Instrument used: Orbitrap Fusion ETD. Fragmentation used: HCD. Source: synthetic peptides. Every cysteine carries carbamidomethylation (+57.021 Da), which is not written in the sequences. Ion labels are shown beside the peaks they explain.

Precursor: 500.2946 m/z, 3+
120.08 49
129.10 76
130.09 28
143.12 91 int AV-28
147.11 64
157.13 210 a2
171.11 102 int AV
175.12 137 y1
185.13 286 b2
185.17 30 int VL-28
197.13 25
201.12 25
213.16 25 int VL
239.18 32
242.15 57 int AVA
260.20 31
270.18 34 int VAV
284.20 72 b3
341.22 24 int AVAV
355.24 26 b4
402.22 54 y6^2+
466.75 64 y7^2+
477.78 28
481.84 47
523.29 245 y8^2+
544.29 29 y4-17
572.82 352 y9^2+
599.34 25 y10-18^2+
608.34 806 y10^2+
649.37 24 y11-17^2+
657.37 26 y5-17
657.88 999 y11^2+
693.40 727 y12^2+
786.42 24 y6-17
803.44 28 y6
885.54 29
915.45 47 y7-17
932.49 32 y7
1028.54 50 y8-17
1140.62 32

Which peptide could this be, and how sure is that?
IAVAVLEEITRER
Chance of being right: 99%

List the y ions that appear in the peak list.
y1, y6, y7, y8, y9, y10, y11 and y12.